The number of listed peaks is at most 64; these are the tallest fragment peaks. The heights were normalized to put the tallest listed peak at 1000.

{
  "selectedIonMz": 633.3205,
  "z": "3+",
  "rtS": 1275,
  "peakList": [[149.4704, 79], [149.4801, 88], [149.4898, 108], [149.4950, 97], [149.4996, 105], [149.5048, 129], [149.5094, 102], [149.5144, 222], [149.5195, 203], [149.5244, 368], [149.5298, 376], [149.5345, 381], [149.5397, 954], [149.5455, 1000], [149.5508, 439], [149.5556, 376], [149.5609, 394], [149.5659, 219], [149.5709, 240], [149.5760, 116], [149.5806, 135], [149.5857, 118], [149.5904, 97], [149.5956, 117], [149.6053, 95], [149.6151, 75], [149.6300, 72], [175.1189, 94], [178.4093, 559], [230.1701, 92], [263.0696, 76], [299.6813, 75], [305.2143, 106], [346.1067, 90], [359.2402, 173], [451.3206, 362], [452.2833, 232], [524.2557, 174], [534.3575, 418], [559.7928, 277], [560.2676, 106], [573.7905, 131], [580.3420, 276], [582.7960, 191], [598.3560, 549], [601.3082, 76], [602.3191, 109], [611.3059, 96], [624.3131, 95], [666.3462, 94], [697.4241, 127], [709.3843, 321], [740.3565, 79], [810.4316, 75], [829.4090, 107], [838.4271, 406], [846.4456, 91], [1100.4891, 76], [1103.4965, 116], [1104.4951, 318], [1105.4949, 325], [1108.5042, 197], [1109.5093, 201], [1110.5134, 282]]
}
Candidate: (+304.21)-FQEEM(+15.99)DTVM(+15.99)K(+304.21)
Confidence: 0.99
Calculated mass: 1896.9458 Da | Error: -3.2 ppm | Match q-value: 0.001 | Protein: Nucleolar GTP-binding protein 2 (GNL2, Q13823)
Annotated peaks: 451.3206 y(1), 598.3560 y(2), 299.6813 y(2)++, 697.4241 y(3), 452.2833 b(1), 580.3420 b(2), 709.3843 b(3), 838.4271 b(4), 1100.4891 b(6), 534.3575 y(2)-CH4SO, 810.4316 a(4), 305.2143 whole tag

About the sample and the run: The sample material stems from Homo sapiens. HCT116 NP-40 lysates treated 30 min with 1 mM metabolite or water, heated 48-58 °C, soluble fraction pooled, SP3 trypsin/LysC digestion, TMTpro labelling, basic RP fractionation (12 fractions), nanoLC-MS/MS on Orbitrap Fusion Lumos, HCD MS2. The sample: strain: HCT116; material: cell lysate; extract: soluble fraction after 48-58 °C heat gradient; multiplexed treatments: water control, O-acetyl-ADP-ribose, ADP-ribose, nicotinamide, NAD, AMP (1 mM each). Enzyme: trypsin. Spectra from Orbitrap Fusion Lumos, fragmentation method HCD.